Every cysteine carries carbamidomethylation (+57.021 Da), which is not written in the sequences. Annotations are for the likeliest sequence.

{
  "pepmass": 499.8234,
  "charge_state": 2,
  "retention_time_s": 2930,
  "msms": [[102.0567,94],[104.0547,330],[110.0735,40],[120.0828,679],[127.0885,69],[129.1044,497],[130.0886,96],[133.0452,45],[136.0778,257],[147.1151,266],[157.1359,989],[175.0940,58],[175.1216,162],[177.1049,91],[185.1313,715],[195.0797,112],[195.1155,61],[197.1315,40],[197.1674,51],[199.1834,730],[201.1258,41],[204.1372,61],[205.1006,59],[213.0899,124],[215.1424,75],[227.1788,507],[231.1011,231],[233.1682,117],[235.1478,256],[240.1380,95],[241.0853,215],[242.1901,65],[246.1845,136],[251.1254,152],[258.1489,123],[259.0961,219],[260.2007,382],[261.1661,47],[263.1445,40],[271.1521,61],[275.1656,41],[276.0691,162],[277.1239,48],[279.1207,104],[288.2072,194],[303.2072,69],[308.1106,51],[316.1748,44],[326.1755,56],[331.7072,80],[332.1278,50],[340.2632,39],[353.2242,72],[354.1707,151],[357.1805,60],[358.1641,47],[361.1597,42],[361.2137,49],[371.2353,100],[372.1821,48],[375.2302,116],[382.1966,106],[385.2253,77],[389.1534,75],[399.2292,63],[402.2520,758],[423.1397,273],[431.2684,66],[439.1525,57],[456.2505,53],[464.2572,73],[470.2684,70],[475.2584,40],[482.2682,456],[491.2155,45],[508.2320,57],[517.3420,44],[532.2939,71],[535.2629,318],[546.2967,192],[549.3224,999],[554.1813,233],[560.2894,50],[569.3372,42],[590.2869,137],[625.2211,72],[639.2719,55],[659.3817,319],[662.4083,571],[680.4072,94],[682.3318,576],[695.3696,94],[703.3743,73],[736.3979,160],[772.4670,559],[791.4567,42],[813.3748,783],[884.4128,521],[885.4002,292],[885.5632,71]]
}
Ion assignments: 129.10 -> y_1-18, 130.09 -> y_1-17, 147.12 -> y_1, 199.18 -> a_2, 204.14 -> y_2, 227.18 -> b_2, 303.21 -> y_3, 340.26 -> b_3, 431.27 -> y_4, 546.30 -> y_5, 659.38 -> y_6, 772.47 -> y_7
Peptide matches:
1. ILIIDQVGK (0.99)
Precursor mass error: +15.1 ppm
Intensity explained: 18%
Backbone bonds with an ion: 7 of 8
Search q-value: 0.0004
Probable co-eluting peptide: LAMFCDIK, 2+, precursor 499.25. Ions: 185.13 -> b_2, 260.20 -> y_2, 316.17 -> b_3, 375.23 -> y_3, 535.26 -> y_4, 682.33 -> y_5, 813.37 -> y_6, 884.41 -> y_7

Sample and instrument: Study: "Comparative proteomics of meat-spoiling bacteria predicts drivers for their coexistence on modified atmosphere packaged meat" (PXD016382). Experimental condition: material: bacterial cells; medium: meat simulation medium; time: exponential growth phase. Digestion: trypsin. For these measurements the instrument was Q Exactive HF-X and fragmentation was done by HCD.